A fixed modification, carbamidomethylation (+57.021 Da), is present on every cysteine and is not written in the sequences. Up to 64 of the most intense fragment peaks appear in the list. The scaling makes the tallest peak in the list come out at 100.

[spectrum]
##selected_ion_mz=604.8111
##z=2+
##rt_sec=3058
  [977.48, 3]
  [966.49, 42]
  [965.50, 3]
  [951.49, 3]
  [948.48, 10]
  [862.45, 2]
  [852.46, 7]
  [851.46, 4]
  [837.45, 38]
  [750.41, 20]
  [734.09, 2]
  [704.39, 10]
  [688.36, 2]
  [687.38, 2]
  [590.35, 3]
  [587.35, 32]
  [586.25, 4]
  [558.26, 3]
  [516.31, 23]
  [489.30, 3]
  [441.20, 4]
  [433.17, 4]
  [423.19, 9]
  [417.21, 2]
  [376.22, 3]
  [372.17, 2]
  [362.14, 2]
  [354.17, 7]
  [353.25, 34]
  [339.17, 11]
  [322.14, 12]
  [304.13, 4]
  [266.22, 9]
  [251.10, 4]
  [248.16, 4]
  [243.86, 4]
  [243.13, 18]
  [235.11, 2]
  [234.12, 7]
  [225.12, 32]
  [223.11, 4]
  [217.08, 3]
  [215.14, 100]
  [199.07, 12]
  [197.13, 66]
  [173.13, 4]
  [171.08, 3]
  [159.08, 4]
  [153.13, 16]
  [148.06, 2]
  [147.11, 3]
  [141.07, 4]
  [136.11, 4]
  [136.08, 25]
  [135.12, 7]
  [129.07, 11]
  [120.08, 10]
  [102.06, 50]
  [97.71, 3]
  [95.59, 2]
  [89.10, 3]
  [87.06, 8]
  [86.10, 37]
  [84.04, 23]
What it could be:
1) EIN[Deamidated]FNTLQTK | probable, 90%
2) EINFN[Deamidated]TLQTK | outside chance, 10%
The site of the modification is ambiguous.
Modifications: deamidation on N3
Backbone bonds with an ion: 8 of 9
Neutral mass: 1207.608 Da
Stretches of unproven order: E1-I2
Fragment annotation under the best match:
84.04,E-H2O immonium
86.10,L/I immonium
87.06,N immonium
102.06,a1
120.08,F immonium
147.11,y1
215.14,a2
225.12,b2-H2O
243.13,b2
248.16,y2
376.22,y3
489.30,y4
590.35,y5
687.38,y6-NH3
704.39,y6
851.46,y7
948.48,y8-H2O
966.49,y8

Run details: The sample under study is from Homo sapiens. MS2 fragmentation method: HCD.